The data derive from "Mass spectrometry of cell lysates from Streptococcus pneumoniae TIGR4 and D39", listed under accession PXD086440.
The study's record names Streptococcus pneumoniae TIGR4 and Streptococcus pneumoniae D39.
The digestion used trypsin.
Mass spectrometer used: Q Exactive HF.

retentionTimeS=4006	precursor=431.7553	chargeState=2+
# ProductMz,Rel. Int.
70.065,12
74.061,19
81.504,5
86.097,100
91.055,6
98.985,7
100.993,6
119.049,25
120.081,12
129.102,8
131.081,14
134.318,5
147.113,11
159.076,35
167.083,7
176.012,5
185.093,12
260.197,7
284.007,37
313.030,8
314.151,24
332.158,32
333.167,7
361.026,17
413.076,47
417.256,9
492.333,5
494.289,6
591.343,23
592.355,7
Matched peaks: 70.065 = P immonium | 74.061 = a1 | 86.097 = L/I immonium | 120.081 = F immonium | 129.102 = y1-H2O | 131.081 = a2 | 147.113 = y1 | 159.076 = b2 | 167.083 = internal PS-H2O | 185.093 = internal PS | 260.197 = y2 | 314.151 = internal PSF-H2O | 332.158 = internal PSF | 494.289 = y4 | 591.343 = y5
Proposed peptide: TGLPSFLK
How sure: 99%
Alternatives: none close
Elemental formula: C41H67N9O11 | Calculated monoisotopic mass: 861.4960 Da | Precursor error: +0.0 ppm | Matched intensity: 62% | Bond coverage: 5 of 7 | Source protein: ATP synthase subunit delta (atpH, Q04HT6) | Observed mass: 861.496 Da